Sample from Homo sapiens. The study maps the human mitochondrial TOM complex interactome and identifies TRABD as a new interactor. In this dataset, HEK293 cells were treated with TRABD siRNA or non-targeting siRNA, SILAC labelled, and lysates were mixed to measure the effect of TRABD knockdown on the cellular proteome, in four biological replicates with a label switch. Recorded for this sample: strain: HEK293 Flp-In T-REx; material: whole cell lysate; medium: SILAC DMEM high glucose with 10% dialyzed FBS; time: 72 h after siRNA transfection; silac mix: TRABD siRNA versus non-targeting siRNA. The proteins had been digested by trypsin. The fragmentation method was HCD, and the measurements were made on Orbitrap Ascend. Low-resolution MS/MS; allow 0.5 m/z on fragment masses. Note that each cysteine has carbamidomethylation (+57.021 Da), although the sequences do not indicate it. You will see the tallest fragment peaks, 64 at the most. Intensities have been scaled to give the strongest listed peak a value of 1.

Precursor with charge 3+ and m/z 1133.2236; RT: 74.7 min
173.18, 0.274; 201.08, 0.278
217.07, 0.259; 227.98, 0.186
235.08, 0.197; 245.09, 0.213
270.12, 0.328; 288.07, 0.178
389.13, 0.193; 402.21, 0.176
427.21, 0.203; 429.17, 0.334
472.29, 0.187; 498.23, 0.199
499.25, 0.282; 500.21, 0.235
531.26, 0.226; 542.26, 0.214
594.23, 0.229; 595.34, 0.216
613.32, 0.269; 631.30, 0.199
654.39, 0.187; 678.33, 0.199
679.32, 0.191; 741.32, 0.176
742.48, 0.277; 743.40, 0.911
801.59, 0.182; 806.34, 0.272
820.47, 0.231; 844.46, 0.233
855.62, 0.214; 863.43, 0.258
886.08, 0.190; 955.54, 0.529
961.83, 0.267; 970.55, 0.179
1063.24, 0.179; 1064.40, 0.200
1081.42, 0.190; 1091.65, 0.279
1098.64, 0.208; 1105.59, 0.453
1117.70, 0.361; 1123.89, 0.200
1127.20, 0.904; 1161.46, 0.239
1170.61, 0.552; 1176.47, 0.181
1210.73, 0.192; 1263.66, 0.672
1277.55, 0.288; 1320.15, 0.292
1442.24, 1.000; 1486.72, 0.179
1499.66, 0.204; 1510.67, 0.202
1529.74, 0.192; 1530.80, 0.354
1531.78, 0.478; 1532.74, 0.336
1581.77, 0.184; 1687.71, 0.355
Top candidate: SLSLNPFLWSPFESLCEIGEK(+8.01)PDPDQTFK(+8.01)
Estimated confidence: good
Elemental formula: C143[13C]12H229N31[15N]4O48S
Precursor error: -2.0 ppm
Matched intensity: 45%
Cleavages seen: 13 of 28
Protein match: Cell division cycle protein 27 homolog (CDC27, P30260)
Protein's organism: Homo sapiens
Measured neutral mass: 3396.649 Da
Peak identities: 531.26 is y4; 743.40 is y6; 955.54 is y8; 1091.65 is y9; 1277.55 is y11; 1127.20 is y19++; 1170.61 is y20++; 1263.66 is y21++; 1320.15 is y22++; 1442.24 is y24++; 961.83 is y24+++; 1499.66 is y25++; 201.08 is b2; 288.07 is b3; 270.12 is b3-H2O; 498.23 is b5-NH3; 594.23 is b6-H2O; 741.32 is b7-H2O; 742.48 is b7-NH3; 173.18 is a2; 844.46 is a8